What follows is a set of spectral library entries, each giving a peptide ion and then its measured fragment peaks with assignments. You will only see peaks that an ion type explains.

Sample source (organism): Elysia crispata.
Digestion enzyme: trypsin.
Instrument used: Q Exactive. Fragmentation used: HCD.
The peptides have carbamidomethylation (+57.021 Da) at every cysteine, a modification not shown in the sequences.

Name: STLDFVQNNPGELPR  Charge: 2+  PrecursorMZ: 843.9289
m/z: 120.081 | h: 39 | ion: F immonium
m/z: 158.092 | h: 12 | ion: y1-NH3
m/z: 171.076 | h: 12 | ion: b2-H2O
m/z: 175.119 | h: 46 | ion: y1
m/z: 189.087 | h: 23 | ion: b2
m/z: 255.147 | h: 11 | ion: y2-NH3
m/z: 272.172 | h: 72 | ion: y2
m/z: 284.161 | h: 12 | ion: b3-H2O
m/z: 385.259 | h: 27 | ion: y3
m/z: 417.201 | h: 37 | ion: b4
m/z: 668.371 | h: 70 | ion: y6
m/z: 782.422 | h: 26 | ion: y7
m/z: 896.452 | h: 70 | ion: y8
m/z: 1007.493 | h: 32 | ion: y9-NH3
m/z: 1024.515 | h: 100 | ion: y9
m/z: 1123.584 | h: 32 | ion: y10
m/z: 1270.655 | h: 17 | ion: y11
m/z: 1271.657 | h: 20 | ion: y11 isotope
How sure: firm, 99%

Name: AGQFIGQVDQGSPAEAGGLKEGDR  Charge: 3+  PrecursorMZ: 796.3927
m/z: 175.119 | h: 41 | ion: y1
m/z: 186.087 | h: 46 | ion: internal-AGG
m/z: 257.124 | h: 100 | ion: b3
m/z: 299.171 | h: 14 | ion: internal-IGQ
m/z: 333.156 | h: 13 | ion: internal-GQF
m/z: 347.170 | h: 21 | ion: y3
m/z: 376.201 | h: 27 | ion: a4
m/z: 404.193 | h: 51 | ion: b4
m/z: 476.210 | h: 18 | ion: y4
m/z: 600.308 | h: 14 | ion: y12(2+)
m/z: 604.307 | h: 15 | ion: y5
m/z: 774.407 | h: 10 | ion: y7
m/z: 831.435 | h: 29 | ion: y8
m/z: 843.405 | h: 13 | ion: y17(2+)
m/z: 902.466 | h: 46 | ion: y9
m/z: 935.949 | h: 14 | ion: y19(2+)
m/z: 1031.508 | h: 27 | ion: y10
m/z: 1102.546 | h: 18 | ion: y11
m/z: 1199.599 | h: 86 | ion: y12
m/z: 1286.625 | h: 14 | ion: y13
m/z: 1343.661 | h: 35 | ion: y14
m/z: 1586.752 | h: 17 | ion: y16
How sure: firm, 99%

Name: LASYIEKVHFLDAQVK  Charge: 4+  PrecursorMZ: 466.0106
m/z: 129.102 | h: 52 | ion: y1-H2O
m/z: 130.086 | h: 13 | ion: y1-NH3
m/z: 136.076 | h: 100 | ion: Y immonium
m/z: 147.113 | h: 22 | ion: y1
m/z: 157.134 | h: 19 | ion: a2
m/z: 185.129 | h: 8 | ion: b2
m/z: 246.182 | h: 17 | ion: y2
m/z: 445.279 | h: 14 | ion: y4
m/z: 560.306 | h: 20 | ion: y5
m/z: 673.395 | h: 39 | ion: y6
m/z: 820.460 | h: 18 | ion: y7
m/z: 957.518 | h: 28 | ion: y8
How sure: firm, 99%

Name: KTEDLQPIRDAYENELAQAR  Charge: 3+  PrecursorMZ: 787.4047
m/z: 175.119 | h: 48 | ion: y1
m/z: 346.127 | h: 25 | ion: internal-TED
m/z: 373.136 | h: 19 | ion: internal-ENE
m/z: 445.253 | h: 30 | ion: y4
m/z: 474.223 | h: 22 | ion: b4
m/z: 558.338 | h: 41 | ion: y5
m/z: 687.379 | h: 19 | ion: y6
m/z: 801.425 | h: 29 | ion: y7
m/z: 823.422 | h: 41 | ion: y14(2+)
m/z: 930.464 | h: 22 | ion: y8
m/z: 943.996 | h: 41 | ion: y16(2+)
m/z: 1001.495 | h: 24 | ion: y17(2+)
m/z: 1002.002 | h: 36 | ion: y17(2+) isotope
m/z: 1066.022 | h: 35 | ion: y18(2+)
m/z: 1116.548 | h: 100 | ion: y19(2+)
m/z: 1164.565 | h: 22 | ion: y10
How sure: good, 90%

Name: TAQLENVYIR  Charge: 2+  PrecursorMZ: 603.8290
m/z: 84.045 | h: 29 | ion: E-H2O immonium
m/z: 86.097 | h: 100 | ion: L/I immonium
m/z: 101.072 | h: 39 | ion: Q immonium
m/z: 102.055 | h: 14 | ion: E immonium
m/z: 136.076 | h: 44 | ion: Y immonium
m/z: 145.097 | h: 72 | ion: a2
m/z: 155.082 | h: 11 | ion: b2-H2O
m/z: 173.092 | h: 48 | ion: b2
m/z: 175.120 | h: 24 | ion: y1
m/z: 288.203 | h: 6 | ion: y2
m/z: 301.151 | h: 10 | ion: b3
m/z: 434.237 | h: 12 | ion: y3-NH3
m/z: 451.266 | h: 8 | ion: y3
m/z: 664.376 | h: 12 | ion: y5
m/z: 793.419 | h: 18 | ion: y6
m/z: 906.506 | h: 14 | ion: y7
How sure: firm, 99%